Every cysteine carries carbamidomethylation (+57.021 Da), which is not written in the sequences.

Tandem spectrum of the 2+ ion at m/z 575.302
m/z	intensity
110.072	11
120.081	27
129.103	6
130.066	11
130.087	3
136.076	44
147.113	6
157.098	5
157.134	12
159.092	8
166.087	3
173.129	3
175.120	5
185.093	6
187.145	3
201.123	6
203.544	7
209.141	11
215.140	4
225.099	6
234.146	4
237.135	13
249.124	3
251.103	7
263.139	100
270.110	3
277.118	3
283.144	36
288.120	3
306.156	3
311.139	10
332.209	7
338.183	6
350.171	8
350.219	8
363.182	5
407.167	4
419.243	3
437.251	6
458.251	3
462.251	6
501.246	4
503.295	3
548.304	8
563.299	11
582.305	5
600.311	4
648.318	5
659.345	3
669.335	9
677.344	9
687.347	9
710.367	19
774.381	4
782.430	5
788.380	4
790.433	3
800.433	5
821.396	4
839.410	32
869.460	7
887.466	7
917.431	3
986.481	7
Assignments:
mz,ion
166.087,y1 +F
263.139,y2 +P
350.171,y3 +S
237.135,b2 +HV
350.219,b3 +I
437.251,b4 +S
600.311,b5 +Y
687.347,b6 +S
800.433,b7 +L
887.466,b8 +S
332.209,b3-H2O
419.243,b4-H2O
582.305,b5-H2O
669.335,b6-H2O
869.460,b8-H2O
209.141,a2
157.098,int(SP-CO)
173.129,int(IS-CO)
185.093,int(SP)
201.123,int(IS)
251.103,int(SY)
110.072,imm H
120.081,imm F
136.076,imm Y
Putative peptide: HVISYSLSPF (0.99)
Modifications: none
Intensity explained: 53%
Backbone bonds with an ion: 8 of 9
Source protein: Cytochrome b-c1 complex subunit 8 (UQCRQ, O14949)
Location: 13-22
Observed mass: 1148.589 Da

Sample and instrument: Derived from Homo sapiens. Recorded for this sample: run type: pooled QC; method: Q Exactive HF-X, label-free data-dependent acquisition, unfractionated. Protease for the digest: trypsin. The peptide ions were fragmented by HCD.